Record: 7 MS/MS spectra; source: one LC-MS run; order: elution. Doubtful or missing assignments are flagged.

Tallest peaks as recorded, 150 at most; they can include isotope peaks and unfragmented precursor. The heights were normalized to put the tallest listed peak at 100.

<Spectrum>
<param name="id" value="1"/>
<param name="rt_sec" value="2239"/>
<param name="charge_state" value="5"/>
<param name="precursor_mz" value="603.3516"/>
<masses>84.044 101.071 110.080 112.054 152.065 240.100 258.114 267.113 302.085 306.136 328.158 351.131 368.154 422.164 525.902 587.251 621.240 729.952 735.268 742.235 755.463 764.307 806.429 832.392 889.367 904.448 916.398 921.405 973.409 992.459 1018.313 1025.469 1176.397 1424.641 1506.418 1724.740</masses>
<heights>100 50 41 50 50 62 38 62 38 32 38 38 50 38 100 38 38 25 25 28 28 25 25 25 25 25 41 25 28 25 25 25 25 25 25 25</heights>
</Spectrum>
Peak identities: no ion series assigned
Suggested sequence: no confident match

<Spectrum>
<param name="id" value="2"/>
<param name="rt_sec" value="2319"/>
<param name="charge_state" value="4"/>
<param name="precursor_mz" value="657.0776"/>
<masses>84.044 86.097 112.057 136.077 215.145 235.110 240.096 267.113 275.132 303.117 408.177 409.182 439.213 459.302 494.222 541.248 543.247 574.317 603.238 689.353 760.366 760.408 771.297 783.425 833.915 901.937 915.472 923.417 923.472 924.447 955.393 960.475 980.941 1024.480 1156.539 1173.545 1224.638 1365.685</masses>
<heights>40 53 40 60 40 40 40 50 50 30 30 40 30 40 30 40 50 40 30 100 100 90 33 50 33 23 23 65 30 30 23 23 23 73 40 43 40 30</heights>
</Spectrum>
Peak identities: imm. E-H2O (84.04), imm. L/I (86.10), imm. Y (136.08), a2 (215.15), YA internal (235.11), y4 (459.30), y5 (574.32), y6 (689.35), y7 (760.37), y8 (923.47), b17-H2O^2+ (924.45), b18-NH3^2+ (960.48), y9 (1024.48), b11-H2O (1156.54), y11 (1224.64)
Suggested sequence: ELSNTAEKEGDKVTVTYADDQLAK
Estimated probability: 0.90
Also possible: none
Intensity explained: 46%; Bond coverage: 7 of 23; Protein: DNA protection during starvation protein (dps, P43313)

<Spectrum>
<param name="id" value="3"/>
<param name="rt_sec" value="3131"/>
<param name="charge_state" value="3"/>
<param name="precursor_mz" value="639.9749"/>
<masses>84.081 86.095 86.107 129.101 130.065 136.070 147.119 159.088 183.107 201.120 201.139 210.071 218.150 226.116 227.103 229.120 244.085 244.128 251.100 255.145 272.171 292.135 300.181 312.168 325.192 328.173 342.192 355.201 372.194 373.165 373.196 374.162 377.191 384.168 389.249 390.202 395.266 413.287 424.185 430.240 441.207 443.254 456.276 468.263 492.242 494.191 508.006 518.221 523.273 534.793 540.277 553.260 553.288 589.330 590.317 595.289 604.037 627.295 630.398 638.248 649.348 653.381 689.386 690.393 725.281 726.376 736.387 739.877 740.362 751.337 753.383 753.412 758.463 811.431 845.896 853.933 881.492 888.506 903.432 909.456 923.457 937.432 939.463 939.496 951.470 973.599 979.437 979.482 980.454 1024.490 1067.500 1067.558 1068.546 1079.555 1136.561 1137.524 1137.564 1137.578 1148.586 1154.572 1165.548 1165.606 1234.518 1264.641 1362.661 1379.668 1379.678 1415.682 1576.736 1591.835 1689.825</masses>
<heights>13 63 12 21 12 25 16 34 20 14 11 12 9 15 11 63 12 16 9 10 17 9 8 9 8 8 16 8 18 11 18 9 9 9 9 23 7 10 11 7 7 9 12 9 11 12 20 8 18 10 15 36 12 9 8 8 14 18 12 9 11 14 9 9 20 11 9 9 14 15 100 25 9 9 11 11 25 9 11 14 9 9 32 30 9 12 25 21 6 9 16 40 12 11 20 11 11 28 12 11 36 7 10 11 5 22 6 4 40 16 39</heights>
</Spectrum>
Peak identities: imm. K-NH3 (84.08), imm. L/I (86.10), y1-H2O (129.10), y1 (147.12), a2 (201.12), b2 (229.12), y2-H2O (244.13), SY internal (251.10), YQ internal (292.14), b3 (342.19), y3-H2O (372.19), y3-NH3 (373.17), y6^2+ (377.19), y3 (390.20), LSYQ internal (492.24), SYQD internal (494.19), y4 (553.26), y13-H3PO4^2+ (739.88), y6 (753.38), b7-H3PO4 (753.41), y15-H3PO4^2+ (853.93), b9-H3PO4 (881.49), y7 (939.46), a9 (951.47), b9 (979.44), b9 13C (980.45), y9 (1067.50), b10-H3PO4 (1067.56), b10-H3PO4 13C (1068.55), y10-H3PO4 (1136.56), y10-H3PO4 13C (1137.56), b10 (1165.55), y10 (1234.52), y11-H3PO4 (1264.64), y11 (1362.66), y12-H3PO4 (1379.67), y13 (1576.74), y14-H3PO4 (1591.84), y14 (1689.83)
Suggested sequence: LDIVDKS(ph)GAWLSYQDK
Estimated probability: 0.99
Also possible: none
Intensity explained: 50%; Bond coverage: 10 of 15; Protein: Protein RecA (recA, P42445)

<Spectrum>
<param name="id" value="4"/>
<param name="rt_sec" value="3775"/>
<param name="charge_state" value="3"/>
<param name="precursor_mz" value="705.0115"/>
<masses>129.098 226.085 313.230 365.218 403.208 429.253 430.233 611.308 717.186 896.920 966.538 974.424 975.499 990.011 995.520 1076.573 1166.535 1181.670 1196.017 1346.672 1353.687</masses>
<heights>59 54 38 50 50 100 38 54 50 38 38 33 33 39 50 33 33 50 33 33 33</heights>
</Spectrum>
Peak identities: no ion series assigned
Suggested sequence: no reliable match

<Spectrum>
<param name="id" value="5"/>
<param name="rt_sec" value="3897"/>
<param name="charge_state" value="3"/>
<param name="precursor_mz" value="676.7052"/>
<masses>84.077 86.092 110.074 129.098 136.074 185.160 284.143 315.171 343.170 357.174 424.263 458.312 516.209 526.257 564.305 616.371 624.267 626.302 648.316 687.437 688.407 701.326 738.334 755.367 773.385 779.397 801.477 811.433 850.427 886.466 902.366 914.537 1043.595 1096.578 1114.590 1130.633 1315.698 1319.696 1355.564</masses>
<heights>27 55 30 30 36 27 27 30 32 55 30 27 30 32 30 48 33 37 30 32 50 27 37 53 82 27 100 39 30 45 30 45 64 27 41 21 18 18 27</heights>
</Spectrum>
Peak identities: b5-NH3 (526.26), y6 (616.37), y7 (687.44), b7-H2O (755.37), b7 (773.39), y8 (801.48), b8 (886.47), y9 (914.54), y10 (1043.60), b10-H2O (1096.58), b10 (1114.59)
Suggested sequence: QEAITTELVEINAGVEALK
Estimated probability: 0.90
Also possible: none
Intensity explained: 39%; Bond coverage: 7 of 18; Protein: ATP synthase gamma chain (atpG, P56082)

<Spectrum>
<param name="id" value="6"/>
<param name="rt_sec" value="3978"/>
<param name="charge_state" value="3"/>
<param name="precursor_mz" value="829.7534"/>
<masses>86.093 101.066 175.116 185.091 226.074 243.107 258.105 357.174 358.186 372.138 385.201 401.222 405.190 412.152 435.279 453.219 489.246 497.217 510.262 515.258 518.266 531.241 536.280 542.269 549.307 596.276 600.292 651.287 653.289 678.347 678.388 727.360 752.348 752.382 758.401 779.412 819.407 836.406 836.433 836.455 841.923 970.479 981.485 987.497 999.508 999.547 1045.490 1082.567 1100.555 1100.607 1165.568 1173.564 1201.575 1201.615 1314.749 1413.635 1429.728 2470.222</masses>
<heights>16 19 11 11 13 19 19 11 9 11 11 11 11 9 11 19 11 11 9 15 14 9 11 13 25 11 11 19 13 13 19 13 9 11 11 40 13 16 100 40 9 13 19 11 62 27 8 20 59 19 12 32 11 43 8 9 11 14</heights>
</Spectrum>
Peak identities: y1 (175.12), NQ internal (243.11), y3 (435.28), NQVF internal (489.25), b5 (542.27), y4 (549.31), b6-NH3 (653.29), y5 (678.35), b7-NH3 (752.35), y6 (779.41), y7-NH3 (819.41), y7 (836.43), b9-NH3 (970.48), y8-H2O (981.49), b9 (987.50), y8 (999.51), y9-H2O (1082.57), y9 (1100.56), b11 (1173.56), y10 (1201.58), y12 (1429.73)
Suggested sequence: GLQENQVFAADLTTYGTENFLR
Estimated probability: 0.99
Also possible: none
Intensity explained: 49%; Bond coverage: 13 of 21

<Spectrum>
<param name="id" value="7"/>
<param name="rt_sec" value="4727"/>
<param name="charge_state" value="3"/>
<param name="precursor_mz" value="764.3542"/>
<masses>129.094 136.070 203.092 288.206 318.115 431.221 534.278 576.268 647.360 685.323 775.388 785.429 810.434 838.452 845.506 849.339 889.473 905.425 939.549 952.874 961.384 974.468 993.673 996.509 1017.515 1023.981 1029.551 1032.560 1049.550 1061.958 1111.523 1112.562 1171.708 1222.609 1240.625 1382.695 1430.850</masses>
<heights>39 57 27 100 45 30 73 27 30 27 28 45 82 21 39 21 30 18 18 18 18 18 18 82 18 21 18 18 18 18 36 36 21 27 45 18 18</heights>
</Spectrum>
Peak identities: y2 (288.21), MAD internal (318.12), TESL internal (431.22), y4 (534.28), y5 (647.36), y6 (810.43), y8 (996.51), y9 (1111.52)
Suggested sequence: GFMADVTESLEDGEYLMDIR
Estimated probability: 0.90
Also possible: none
Intensity explained: 39%; Bond coverage: 6 of 19

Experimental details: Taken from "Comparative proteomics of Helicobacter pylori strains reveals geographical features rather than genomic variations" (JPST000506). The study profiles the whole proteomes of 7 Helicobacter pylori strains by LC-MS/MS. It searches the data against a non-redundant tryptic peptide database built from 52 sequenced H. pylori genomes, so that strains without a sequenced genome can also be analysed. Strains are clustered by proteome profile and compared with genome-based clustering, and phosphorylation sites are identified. The sample: organism: Helicobacter pylori. The proteins underwent trypsin digestion.